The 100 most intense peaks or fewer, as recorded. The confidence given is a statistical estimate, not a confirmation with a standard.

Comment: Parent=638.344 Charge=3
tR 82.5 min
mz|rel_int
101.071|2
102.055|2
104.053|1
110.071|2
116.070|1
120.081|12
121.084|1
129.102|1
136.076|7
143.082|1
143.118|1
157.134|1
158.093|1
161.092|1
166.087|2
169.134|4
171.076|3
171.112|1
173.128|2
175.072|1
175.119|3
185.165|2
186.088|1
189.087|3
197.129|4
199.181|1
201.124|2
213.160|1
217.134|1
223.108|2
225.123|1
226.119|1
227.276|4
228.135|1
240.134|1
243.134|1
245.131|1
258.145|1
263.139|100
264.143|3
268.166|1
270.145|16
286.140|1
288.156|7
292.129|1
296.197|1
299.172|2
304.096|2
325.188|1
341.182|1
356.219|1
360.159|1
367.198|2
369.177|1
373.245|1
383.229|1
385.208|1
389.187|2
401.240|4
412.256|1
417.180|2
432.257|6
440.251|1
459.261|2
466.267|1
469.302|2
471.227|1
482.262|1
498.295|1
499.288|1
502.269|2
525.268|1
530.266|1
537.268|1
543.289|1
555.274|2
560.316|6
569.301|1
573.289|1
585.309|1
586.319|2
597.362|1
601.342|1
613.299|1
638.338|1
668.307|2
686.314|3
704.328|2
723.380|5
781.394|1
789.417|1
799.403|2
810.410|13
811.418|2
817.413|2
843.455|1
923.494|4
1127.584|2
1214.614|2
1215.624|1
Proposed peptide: SSLLNALSGFLSYQGSLR, 0.99
Modifications: none
Elemental formula: C85H137N23O27
Calculated monoisotopic mass: 1912.0054 Da
Intensity explained: 34%
Bond coverage: 13 of 17
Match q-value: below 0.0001
Observed mass: 1912.010 Da
Assignments: 270.145 b3-H2O, 810.410 y7, 120.081 F immonium, 136.076 Y immonium, 288.156 b3, 560.316 y5, 432.257 y4, 723.380 y6, 401.240 b4, 923.494 y8, 175.119 y1, 811.418 y7 isotope, 1214.614 y11, 1127.584 y10, 299.172 LNA internal, 101.071 Q immonium, 586.319 b6, 292.129 SGF internal, 158.093 y1-NH3, 543.289 y5-NH3, 383.229 b4-H2O, 373.245 a4, 258.145 LSG internal, 240.134 LSG-H2O internal, 843.455 b9, 1215.624 y11 isotope, 121.084 F immonium isotope, 175.072 b2, 412.256 LLNA internal

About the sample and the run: Proteolysis: trypsin. Fragmentation mode: HCD.